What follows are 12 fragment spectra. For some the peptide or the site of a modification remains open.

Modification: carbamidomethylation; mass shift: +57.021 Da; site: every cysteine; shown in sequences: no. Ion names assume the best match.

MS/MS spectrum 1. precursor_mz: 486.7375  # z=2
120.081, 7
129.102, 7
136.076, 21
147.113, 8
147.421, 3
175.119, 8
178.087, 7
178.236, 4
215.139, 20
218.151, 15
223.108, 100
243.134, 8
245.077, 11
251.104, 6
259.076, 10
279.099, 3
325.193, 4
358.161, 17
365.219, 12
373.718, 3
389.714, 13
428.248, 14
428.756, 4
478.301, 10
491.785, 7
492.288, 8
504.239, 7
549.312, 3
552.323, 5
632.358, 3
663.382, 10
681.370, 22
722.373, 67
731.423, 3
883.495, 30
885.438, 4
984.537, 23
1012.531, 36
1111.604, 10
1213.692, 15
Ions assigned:
120.081  imm F
129.102  y(1)-H2O
136.076  imm Y
147.113  y(1)
215.139  internal-EL-CO
218.151  y(2)
223.108  a(2)
243.134  internal-EL
245.077  internal-DE
251.104  b(2)
279.099  internal-YD
358.161  internal-DEL
365.219  y(3)
478.301  y(4)
722.373  y(6)
885.438  y(7)
Likeliest peptide: SYDELFAK - 0.95
Modified residues: none | Calculated mass: 971.4600 Da | Explained intensity: 56% | Protein's organism: Trichoplusia ni

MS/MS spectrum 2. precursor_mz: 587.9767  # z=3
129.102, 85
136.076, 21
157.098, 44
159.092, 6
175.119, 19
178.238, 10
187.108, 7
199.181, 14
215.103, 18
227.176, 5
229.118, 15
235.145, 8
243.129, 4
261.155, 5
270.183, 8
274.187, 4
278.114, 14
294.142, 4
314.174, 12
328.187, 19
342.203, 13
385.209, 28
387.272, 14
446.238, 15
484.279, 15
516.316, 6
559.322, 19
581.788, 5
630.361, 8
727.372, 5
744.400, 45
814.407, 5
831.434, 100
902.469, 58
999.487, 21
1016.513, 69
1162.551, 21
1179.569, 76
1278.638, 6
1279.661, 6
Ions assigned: -
Likeliest peptide: unassigned

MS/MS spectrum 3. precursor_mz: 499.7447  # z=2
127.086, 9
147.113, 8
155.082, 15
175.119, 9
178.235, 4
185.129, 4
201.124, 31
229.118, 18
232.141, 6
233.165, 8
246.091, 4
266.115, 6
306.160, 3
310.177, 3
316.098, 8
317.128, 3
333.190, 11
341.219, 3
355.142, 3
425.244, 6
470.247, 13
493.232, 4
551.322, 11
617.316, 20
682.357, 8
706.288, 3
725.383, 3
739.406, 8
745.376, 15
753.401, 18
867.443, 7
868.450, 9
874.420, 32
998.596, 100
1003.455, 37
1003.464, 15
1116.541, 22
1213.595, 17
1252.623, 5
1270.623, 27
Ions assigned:
147.113  y(1)
246.091  b(2)
310.177  y(2)
317.128  b(3)
551.322  y(5)
682.357  y(6)
753.401  y(7)
867.443  y(8)
Likeliest peptide: MNAMGALYK - 0.90
Modified residues: none | Calculated mass: 997.4725 Da | Explained intensity: 11% | Protein's organism: Trichoplusia ni

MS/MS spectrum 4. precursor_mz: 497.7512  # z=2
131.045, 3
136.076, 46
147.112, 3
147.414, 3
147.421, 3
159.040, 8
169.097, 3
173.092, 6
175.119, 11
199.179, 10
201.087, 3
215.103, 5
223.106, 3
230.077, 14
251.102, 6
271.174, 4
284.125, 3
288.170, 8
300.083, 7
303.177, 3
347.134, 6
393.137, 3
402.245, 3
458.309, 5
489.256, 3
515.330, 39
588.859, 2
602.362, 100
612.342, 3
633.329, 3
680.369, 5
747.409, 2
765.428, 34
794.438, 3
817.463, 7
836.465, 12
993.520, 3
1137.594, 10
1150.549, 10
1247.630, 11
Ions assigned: -
Likeliest peptide: unknown

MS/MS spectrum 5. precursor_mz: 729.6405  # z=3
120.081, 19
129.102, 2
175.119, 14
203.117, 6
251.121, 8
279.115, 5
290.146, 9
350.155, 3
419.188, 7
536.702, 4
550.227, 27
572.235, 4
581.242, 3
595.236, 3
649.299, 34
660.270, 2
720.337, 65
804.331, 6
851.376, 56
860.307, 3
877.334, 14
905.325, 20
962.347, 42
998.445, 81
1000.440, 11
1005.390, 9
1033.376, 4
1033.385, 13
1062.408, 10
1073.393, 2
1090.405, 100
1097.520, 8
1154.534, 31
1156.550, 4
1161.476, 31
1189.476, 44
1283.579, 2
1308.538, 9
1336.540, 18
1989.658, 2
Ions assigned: -
Likeliest peptide: none found

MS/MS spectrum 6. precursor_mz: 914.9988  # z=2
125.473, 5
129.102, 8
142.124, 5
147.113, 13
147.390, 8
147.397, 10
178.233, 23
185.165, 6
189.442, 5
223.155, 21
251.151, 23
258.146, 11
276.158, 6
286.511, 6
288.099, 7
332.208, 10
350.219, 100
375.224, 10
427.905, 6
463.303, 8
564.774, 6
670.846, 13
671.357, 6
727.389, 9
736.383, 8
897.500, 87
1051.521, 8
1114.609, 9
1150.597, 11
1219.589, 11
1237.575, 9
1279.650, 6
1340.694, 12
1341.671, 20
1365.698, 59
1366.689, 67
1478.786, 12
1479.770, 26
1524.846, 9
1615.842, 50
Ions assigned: -
Likeliest peptide: no reliable match

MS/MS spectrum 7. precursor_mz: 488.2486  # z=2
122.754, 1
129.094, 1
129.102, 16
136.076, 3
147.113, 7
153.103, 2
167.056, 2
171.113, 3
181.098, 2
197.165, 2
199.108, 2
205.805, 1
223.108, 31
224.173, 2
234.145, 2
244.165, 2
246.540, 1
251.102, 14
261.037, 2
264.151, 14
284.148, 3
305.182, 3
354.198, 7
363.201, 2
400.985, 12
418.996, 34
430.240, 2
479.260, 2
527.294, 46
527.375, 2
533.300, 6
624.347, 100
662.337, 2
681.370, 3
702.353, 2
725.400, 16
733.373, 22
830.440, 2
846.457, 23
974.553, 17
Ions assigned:
136.076  imm Y
171.113  internal-TP-CO
181.098  internal-TP-H2O
199.108  internal-TP
223.108  a(2)
251.102  b(2)
264.151  y(5)++
354.198  y(7)-H2O++
363.201  y(7)++
430.240  y(4)
527.294  y(5)
624.347  y(6)
725.400  y(7)
Likeliest peptide: SYTPPASPR - 0.65

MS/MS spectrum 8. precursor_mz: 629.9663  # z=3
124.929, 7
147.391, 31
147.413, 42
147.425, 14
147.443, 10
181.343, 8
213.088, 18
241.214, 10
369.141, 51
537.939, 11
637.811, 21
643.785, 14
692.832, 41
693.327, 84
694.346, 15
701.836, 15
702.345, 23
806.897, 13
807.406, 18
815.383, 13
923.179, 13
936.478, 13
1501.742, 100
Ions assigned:
369.141  b(3)-H2O
637.811  y(10)++
692.832  y(11)-H2O++
693.327  y(11)-NH3++
694.346  y(5)
701.836  y(11)++
806.897  y(13)-NH3++
936.478  y(7)
1501.742  y(12)
Likeliest peptide: EEQVQNSHEIFDREK - 0.90
Modified residues: none | Calculated mass: 1886.8759 Da | Explained intensity: 60%

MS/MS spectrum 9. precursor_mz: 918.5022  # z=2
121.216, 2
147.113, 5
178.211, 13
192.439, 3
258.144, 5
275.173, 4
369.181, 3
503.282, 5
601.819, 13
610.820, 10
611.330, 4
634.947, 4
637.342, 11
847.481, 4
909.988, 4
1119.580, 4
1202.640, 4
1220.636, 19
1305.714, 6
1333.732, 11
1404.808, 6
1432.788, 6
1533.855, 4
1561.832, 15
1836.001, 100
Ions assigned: -
Likeliest peptide: unknown

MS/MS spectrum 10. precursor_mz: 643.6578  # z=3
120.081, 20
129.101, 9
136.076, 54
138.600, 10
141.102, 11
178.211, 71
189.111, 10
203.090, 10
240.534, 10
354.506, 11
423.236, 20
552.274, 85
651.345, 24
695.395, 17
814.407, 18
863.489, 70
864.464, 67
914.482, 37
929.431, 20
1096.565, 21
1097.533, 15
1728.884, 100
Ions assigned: -
Likeliest peptide: unidentified

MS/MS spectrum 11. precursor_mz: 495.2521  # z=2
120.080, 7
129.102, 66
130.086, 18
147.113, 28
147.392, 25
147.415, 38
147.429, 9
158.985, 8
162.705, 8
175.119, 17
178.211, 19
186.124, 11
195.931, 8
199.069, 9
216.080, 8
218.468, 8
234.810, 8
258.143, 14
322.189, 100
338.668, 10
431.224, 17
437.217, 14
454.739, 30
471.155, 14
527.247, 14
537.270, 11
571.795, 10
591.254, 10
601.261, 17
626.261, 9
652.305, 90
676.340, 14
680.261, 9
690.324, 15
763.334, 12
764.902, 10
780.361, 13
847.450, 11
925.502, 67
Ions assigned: -
Likeliest peptide: no reliable match

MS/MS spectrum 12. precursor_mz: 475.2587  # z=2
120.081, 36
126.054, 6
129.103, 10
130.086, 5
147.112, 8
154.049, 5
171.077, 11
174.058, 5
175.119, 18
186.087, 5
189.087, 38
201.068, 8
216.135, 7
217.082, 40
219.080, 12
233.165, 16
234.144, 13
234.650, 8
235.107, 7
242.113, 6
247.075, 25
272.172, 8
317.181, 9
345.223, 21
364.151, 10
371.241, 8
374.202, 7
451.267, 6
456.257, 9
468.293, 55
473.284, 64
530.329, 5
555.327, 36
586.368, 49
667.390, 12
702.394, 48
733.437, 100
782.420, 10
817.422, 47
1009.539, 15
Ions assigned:
120.081  imm F
175.119  y(1)
186.087  internal-QG
189.087  a(2)
217.082  b(2)
345.223  y(3)
364.151  b(3)
456.257  y(4)-NH3
473.284  y(4)
586.368  y(5)
733.437  y(6)
Likeliest peptide: SEFIQGLR - 0.90
Modified residues: none | Calculated mass: 948.5029 Da | Explained intensity: 48% | Protein's organism: Trichoplusia ni

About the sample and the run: Organisms in this study: Spodoptera frugiperda and Trichoplusia ni. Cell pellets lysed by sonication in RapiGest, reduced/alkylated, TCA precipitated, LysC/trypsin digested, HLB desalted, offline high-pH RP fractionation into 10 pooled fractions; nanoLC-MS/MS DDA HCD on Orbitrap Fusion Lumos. enzyme=trypsin. Peaks come from MaxQuant's processed lists, in which most multiply charged fragments are given as 1+.